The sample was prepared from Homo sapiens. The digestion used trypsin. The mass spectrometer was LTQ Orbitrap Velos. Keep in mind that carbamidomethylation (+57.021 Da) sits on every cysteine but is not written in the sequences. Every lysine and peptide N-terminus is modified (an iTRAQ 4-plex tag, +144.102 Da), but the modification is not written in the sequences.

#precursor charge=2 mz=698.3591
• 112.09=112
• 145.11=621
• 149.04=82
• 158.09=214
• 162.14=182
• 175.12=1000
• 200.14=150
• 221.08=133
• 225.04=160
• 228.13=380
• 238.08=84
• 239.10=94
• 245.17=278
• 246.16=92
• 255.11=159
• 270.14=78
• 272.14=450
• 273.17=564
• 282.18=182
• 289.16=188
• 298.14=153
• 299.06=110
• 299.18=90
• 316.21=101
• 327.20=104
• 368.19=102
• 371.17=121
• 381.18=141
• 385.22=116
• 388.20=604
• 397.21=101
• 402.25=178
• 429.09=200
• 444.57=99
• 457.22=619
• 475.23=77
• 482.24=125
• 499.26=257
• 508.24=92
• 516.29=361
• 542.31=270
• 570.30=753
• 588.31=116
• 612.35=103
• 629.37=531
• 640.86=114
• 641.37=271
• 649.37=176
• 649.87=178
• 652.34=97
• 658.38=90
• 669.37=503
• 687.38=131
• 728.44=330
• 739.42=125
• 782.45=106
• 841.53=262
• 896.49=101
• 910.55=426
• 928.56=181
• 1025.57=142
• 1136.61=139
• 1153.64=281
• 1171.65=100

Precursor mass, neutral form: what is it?
Multiplying (m/z − 1.00728) by 2 gives a neutral mass of 1394.704 Da.

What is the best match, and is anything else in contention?
QDS[Phospho]LVINLNR
Probability correct: 99%

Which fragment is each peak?
y(1) at 175.12; b(4)-H3PO4 at 570.30; tag ion at 145.11; b(3)-H3PO4 at 457.22; b(2) at 388.20; b(1) at 273.17; y(5) at 629.37; b(5)-H3PO4 at 669.37; y(2)-NH3 at 272.14; y(8)-H3PO4 at 910.55; internal IN at 228.13; y(4) at 516.29; y(6) at 728.44; a(1) at 245.17; y(7) at 841.53; y(4)-NH3 at 499.26; y(1)-NH3 at 158.09; y(2) at 289.16; y(3) at 402.25; prec-H3PO4++ isotope at 649.87; prec-H3PO4++ at 649.37; internal IN-CO at 200.14; y(9)-H3PO4 at 1025.57; b(2)-NH3 at 371.17; y(3)-NH3 at 385.22; imm(R-NH3) at 112.09; b(6)-H3PO4 at 782.45; internal VIN at 327.20; y(5)-NH3 at 612.35; b(7)-H3PO4 at 896.49